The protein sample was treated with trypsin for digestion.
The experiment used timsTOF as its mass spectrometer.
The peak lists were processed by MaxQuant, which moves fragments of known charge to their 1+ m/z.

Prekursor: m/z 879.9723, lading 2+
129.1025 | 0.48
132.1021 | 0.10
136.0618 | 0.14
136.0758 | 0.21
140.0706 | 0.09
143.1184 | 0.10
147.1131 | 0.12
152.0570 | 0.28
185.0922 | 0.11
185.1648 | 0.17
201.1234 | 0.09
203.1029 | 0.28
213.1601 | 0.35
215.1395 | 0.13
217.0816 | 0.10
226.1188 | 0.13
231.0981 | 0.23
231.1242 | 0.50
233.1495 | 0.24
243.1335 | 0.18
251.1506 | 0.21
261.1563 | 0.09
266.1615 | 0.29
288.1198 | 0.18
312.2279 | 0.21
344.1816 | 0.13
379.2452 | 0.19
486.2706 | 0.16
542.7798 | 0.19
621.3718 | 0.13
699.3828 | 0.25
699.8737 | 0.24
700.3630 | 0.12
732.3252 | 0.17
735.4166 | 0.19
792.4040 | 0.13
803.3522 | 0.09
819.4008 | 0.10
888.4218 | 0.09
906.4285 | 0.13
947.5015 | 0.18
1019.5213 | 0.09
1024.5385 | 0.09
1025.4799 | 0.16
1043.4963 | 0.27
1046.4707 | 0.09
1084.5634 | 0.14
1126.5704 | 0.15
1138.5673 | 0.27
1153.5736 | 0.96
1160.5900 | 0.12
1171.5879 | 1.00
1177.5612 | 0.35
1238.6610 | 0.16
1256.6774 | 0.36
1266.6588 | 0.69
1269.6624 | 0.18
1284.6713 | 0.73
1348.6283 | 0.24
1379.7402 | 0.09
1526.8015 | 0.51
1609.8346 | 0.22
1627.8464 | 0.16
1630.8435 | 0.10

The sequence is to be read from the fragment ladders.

The precursor m/z of 879.9723 at charge 2+ translates to a neutral mass of 1757.930 Da.

The y series is read from the C-terminus and starts from water plus a proton (19.018):
y1 132.1021: +113.0843 = L/I
y2 233.1495: +101.0474 = T
y 1024.5385: +791.3890 = an open gap
y 1138.5673: +114.0288 = N
y 1630.8435: +492.2762 = an open gap
Final y -> MH+: 128.09 = K

Here is the b series, read from the N-terminus and starting from a proton (1.007):
b2 266.1615: +265.1542 = a gap that fits H + K (order open)
b3 379.2452: +113.0837 = L/I
b5 621.3718: +242.1266 = a gap that fits E + L/I, or K + N (order open)
b6 735.4166: +114.0448 = N
b8 947.5015: +212.0849 = a gap that fits D + P (order open)
b9 1084.5634: +137.0619 = H
b10 1171.5879: +87.0245 = S
b11 1284.6713: +113.0834 = L/I
b13 1526.8015: +242.1302 = a gap that fits E + L/I, or K + N (order open)
b14 1627.8464: +101.0449 = T
From the last b ion to the whole peptide (MH+, less water): 113.08 = L/I

From b 266.1615, y 1630.8435 and the neutral mass: 137.06 = H

Combined: KHL[242.1266]N[212.0849]HSL[242.1302]TL. These steps give only the mass of each gap. L is written for L/I.

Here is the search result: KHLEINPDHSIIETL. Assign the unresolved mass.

242.1266 Da is EI, whose residues add up to 242.127.
212.0849 Da is PD, whose residues add up to 212.080.
242.1302 Da is IE, whose residues add up to 242.127.
Total: 1757.931 Da calculated, 1757.930 Da from the precursor.

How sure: high, 99%
Ion assignments: {"132.1021": "y1", "201.1234": "int. SI", "203.1029": "int. ET-CO", "215.1395": "y2-H2O", "231.0981": "int. ET", "233.1495": "y2", "243.1335": "int. LE", "251.1506": "int. HL", "266.1615": "b2", "344.1816": "y3-H2O", "379.2452": "b3", "542.7798": "b9²⁺", "621.3718": "b5", "699.3828": "b12²⁺", "735.4166": "b6", "947.5015": "b8", "1024.5385": "y9", "1084.5634": "b9", "1138.5673": "y10", "1153.5736": "b10-H2O", "1171.5879": "b10", "1256.6774": "a11", "1266.6588": "b11-H2O", "1284.6713": "b11", "1379.7402": "b12-H2O", "1526.8015": "b13", "1609.8346": "b14-H2O", "1627.8464": "b14", "1630.8435": "y14"}